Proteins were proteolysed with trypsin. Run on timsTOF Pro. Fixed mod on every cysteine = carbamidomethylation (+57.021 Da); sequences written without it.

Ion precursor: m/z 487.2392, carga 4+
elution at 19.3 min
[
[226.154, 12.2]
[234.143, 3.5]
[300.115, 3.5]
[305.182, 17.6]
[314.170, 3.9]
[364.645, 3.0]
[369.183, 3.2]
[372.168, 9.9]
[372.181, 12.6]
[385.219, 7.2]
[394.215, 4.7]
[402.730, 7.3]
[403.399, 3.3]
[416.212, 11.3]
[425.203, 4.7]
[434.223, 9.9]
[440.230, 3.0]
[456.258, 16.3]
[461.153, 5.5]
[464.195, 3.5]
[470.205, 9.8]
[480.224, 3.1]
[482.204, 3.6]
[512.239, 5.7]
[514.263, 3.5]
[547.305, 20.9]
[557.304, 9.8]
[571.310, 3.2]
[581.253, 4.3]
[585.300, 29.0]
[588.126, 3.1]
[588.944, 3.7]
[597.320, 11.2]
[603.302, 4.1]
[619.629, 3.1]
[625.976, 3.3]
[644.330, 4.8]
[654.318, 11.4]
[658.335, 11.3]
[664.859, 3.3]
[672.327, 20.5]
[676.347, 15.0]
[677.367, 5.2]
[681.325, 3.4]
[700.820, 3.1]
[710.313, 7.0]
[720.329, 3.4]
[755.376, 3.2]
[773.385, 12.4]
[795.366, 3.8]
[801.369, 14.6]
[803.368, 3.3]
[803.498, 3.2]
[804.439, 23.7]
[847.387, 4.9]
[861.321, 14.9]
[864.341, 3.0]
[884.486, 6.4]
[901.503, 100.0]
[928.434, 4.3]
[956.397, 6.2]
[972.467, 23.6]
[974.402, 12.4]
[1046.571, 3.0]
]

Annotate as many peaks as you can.
PK internal (226.154), y2 (234.143), y3 (305.182), IEA internal (314.170), LRD internal (385.219), y7-17(2+) (394.215), y7(2+) (402.730), y4-18 (416.212), y4 (434.223), b4 (456.258), DESE internal (461.153), LRDE internal (514.263), y5 (547.305), a5 (557.304), b5 (585.300), PKEIE internal (597.320), b6-18 (654.318), y6-18 (658.335), b6 (672.327), y6 (676.347), y12(2+) (681.325), b7 (801.369), y14(2+) (803.368), y7 (804.439), y8-17 (884.486), y8 (901.503)

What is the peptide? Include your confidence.
- ALRDESEEDPKEIEASK [99%]

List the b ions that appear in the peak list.
b4, b5, b6 and b7.

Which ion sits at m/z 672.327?
The annotation at m/z 672.327 is b6, which stands for the first 6 residues (ALRDES), charge 1+.

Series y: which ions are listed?
y2, y3, y4, y5, y6, y7, y8, y12 and y14.

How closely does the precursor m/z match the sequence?
The theoretical m/z is 487.2392, which gives an error of 0.0 ppm.